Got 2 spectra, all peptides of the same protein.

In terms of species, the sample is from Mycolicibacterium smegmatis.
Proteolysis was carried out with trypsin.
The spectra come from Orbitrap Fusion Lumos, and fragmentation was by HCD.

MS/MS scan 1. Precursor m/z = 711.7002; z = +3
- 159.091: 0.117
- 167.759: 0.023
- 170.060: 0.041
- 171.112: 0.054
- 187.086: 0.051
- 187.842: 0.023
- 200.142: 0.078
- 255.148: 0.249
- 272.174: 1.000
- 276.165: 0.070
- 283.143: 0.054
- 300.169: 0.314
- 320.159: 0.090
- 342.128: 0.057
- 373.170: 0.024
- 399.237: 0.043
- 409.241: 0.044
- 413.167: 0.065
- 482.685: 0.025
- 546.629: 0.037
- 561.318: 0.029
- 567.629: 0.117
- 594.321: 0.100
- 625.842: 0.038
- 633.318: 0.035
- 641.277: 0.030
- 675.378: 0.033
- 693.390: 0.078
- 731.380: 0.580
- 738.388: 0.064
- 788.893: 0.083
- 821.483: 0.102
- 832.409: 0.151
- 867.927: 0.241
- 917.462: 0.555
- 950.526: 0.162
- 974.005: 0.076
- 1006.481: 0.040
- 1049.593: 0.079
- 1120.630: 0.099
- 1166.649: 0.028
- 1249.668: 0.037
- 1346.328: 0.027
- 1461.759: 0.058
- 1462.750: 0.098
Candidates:
1) WIVASDPDEAVEKVGQYVK [confident]
Peak labels:
immonium W 159.091
internal VA 171.112
a2+ 272.174
b2+ 300.169
internal PDE 342.128
internal VASD 373.170
b3+ 399.237
y3+ 409.241
internal PDEA 413.167
y5+ 594.321
internal PDEAVE 641.277
y6+ 693.390
y13++ 731.380
y14++ 788.893
y7+ 821.483
y15++ 832.409
y16++ 867.927
y17++ 917.462
y8+ 950.526
y18++ 974.005
y9+ 1049.593
y10+ 1120.630
y11+ 1249.668
y13+ 1461.759
y13+ 13C 1462.750

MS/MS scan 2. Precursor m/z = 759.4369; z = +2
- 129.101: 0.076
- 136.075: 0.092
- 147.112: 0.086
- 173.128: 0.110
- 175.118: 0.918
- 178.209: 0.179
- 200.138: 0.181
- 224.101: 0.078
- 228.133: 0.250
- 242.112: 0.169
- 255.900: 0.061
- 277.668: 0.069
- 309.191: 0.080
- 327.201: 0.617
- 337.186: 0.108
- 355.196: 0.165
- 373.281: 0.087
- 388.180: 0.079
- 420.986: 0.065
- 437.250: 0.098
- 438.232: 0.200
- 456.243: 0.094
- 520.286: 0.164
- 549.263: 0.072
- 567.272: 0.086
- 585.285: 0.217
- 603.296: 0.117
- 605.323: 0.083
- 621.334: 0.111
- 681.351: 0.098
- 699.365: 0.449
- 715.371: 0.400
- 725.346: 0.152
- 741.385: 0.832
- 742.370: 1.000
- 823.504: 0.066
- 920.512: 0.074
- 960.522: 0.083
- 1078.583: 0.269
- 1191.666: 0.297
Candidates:
1) NLVLGTSVLTPTFR [confident]
Peak labels:
y1+ 175.118
a2+ 200.138
b2+ 228.133
b3-H2O+ 309.191
b3+ 327.201
y4+ 520.286
y5+ 621.334
y8+ 920.512
y10+ 1078.583
y11+ 1191.666

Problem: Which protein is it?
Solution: F420-dependent glucose-6-phosphate dehydrogenase (fgd, A0QQJ4).

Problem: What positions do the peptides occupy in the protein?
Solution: NLVLGTSVLTPTFR (67-80), WIVASDPDEAVEKVGQYVK (284-302).

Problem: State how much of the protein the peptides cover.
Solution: A total of 33 of 336 residues (10%).